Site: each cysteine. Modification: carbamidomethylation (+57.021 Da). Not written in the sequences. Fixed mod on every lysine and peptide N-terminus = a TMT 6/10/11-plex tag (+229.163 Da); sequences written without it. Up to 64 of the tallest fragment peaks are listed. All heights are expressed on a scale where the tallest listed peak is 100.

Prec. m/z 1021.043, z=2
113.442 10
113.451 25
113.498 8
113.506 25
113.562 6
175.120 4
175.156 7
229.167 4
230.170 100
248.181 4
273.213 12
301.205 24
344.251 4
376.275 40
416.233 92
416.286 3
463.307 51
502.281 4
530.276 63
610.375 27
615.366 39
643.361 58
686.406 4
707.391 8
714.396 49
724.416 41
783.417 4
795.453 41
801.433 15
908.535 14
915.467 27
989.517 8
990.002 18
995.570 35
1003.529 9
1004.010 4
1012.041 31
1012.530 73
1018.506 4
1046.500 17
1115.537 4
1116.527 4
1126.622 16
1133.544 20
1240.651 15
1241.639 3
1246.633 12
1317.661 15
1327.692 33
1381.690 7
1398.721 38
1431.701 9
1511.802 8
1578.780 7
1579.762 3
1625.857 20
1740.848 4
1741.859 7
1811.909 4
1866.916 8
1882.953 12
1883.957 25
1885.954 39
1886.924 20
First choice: ADNIASNMSLANFSK
How sure: 99%
Modifications: only the fixed ones; Chemical formula: C82[13C]8H147N21[15N]2O28S; Theoretical neutral mass: 2040.0716 Da; Explained intensity: 80%; Cleavages seen: 14 of 14; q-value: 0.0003; Protein: Protein translocase subunit SecY (secY, A0A222ETQ9); Taxon: Qipengyuania flava; Precursor neutral mass: 2040.071 Da
Explained peaks:
113.442 10 ?
113.451 25 ?
113.498 8 ?
113.506 25 ?
113.562 6 ?
175.120 4 ?
175.156 7 ?
229.167 4 ?
230.170 100 tag ion
248.181 4 ?
273.213 12 a1
301.205 24 b1
344.251 4 ?
376.275 40 y1
416.233 92 b2
416.286 3 ?
463.307 51 y2
502.281 4 a3
530.276 63 b3
610.375 27 y3
615.366 39 a4
643.361 58 b4
686.406 4 a5
707.391 8 y4-17
714.396 49 b5
724.416 41 y4
783.417 4 b6-18
795.453 41 y5
801.433 15 b6
908.535 14 y6
915.467 27 b7
989.517 8 ?
990.002 18 ?
995.570 35 y7
1003.529 9 ?
1004.010 4 ?
1012.041 31 prec-18^2+
1012.530 73 prec-17^2+
1018.506 4 ?
1046.500 17 b8
1115.537 4 b9-18
1116.527 4 b9-17
1126.622 16 y8
1133.544 20 b9
1240.651 15 y9
1241.639 3 ?
1246.633 12 b10
1317.661 15 b11
1327.692 33 y10
1381.690 7 y11-17
1398.721 38 y11
1431.701 9 b12
1511.802 8 y12
1578.780 7 b13
1579.762 3 ?
1625.857 20 y13
1740.848 4 ?
1741.859 7 ?
1811.909 4 ?
1866.916 8 ?
1882.953 12 ?
1883.957 25 ?
1885.954 39 ?
1886.924 20 ?

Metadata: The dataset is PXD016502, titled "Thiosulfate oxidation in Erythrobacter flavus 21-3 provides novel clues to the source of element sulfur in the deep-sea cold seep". The analysed material came from Qipengyuania flava. Sample conditions: strain: 21-3; genome: CP032228; material: cells; genotype: wild type; medium: 2216E marine broth in artificial seawater. Proteins were digested with trypsin. Fragmentation: HCD; instrument: Q Exactive Plus.